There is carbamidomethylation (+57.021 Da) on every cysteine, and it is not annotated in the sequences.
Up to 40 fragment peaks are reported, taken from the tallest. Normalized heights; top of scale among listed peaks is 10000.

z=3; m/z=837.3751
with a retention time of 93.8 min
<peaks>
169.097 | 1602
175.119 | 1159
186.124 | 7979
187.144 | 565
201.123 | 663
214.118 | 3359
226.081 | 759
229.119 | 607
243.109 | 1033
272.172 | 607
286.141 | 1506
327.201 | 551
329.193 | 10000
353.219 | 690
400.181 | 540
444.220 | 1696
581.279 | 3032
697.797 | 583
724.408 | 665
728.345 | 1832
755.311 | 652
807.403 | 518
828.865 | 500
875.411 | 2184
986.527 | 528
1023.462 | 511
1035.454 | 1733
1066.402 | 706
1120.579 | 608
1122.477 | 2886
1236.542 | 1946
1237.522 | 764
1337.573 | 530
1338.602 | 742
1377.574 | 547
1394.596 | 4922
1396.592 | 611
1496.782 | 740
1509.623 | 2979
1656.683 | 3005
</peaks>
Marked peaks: 175.119 y(1) +R; 272.172 y(2) +P; 329.193 y(3) +G; 444.220 y(4) +D; 581.279 y(5) +H; 728.345 y(6) +F; 875.411 y(7) +F; 1035.454 y(8) +C; 1122.477 y(9) +S; 1337.573 y(11) +TN; 1394.596 y(12) +G; 697.797 y(12)^2+; 1509.623 y(13) +D; 755.311 y(13)^2+; 1656.683 y(14) +F; 214.118 b(2) +NV; 327.201 b(3) +L; 1377.574 y(12)-NH3; 186.124 a(2); 201.123 internal-LD-CO; 229.119 internal-LD; 243.109 internal-NQ; 286.141 internal-LDG; 400.181 internal-DGLN
Sequence: NVLDGLNQFDGTNSCFFHDGPR (prob. 0.99)
Elemental formula: C108H156N32O36S | Theoretical neutral mass: 2509.1081 Da | Mass error: -1.8 ppm | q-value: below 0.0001 | Observed mass: 2509.103 Da

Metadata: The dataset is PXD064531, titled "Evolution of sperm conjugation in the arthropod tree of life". Experimental condition: organism: Cuerna striata; material: spermatostyles (pooled from several males); extract: SDS-PAGE gel slice, in-gel tryptic digest; fraction: gel slice 2. Proteins were digested with trypsin. Acquisition was done on Orbitrap Fusion Lumos.